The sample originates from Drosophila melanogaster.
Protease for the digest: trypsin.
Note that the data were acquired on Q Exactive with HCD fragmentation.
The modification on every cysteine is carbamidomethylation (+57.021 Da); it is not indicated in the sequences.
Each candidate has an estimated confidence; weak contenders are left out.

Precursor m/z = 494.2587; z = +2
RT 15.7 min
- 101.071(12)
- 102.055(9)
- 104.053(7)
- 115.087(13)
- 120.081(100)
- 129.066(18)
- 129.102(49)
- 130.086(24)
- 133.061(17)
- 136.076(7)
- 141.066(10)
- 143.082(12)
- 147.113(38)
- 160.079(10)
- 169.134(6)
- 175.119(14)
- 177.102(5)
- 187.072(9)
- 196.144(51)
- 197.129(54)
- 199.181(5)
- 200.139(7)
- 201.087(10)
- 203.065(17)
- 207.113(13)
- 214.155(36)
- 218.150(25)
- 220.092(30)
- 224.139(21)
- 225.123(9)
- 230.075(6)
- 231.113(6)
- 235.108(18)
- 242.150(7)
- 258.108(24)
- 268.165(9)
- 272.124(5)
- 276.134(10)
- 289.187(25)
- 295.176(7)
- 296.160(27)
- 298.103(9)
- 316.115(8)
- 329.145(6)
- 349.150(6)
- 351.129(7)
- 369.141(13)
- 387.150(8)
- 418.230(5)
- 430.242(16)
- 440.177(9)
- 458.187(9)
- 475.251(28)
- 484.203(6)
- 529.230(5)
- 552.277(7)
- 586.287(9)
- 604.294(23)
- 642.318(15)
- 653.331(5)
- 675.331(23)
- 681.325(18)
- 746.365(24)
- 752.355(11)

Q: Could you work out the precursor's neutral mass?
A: First m/z − 1.00728, then × 2: 986.503 Da.

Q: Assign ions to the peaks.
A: 101.071 -> a1; 102.055 -> Imm-E; 129.102 -> y1-H2O; 130.086 -> y1-NH3; 147.113 -> y1; 200.139 -> y2-H2O; 214.155 -> a2; 218.150 -> y2; 224.139 -> b2-H2O; 225.123 -> b2-NH3; 242.150 -> b2; 258.108 -> int AEG; 272.124 -> int AAE; 289.187 -> y3; 295.176 -> b3-H2O; 296.160 -> b3-NH3; 298.103 -> int EGE-H2O; 316.115 -> int EGE; 329.145 -> int AAEG; 387.150 -> int AEGE; 418.230 -> y4; 475.251 -> y5; 552.277 -> b6-H2O; 586.287 -> y6-H2O; 604.294 -> y6; 675.331 -> y7; 681.325 -> b7-H2O; 746.365 -> y8; 752.355 -> b8-H2O

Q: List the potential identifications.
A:
#1 QLAAEGEAAK | 99%

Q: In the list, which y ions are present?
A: y1, y2, y3, y4, y5, y6, y7 and y8.

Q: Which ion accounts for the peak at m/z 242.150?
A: The signal at m/z 242.150 is annotated b2: the first 2 residues (QL), charge 1+.

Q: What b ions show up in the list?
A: b2.

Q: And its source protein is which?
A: NADH dehydrogenase [ubiquinone] 1 alpha subcomplex subunit 7 (ND-B14.5A, Q8SYB3), residues 78 to 87.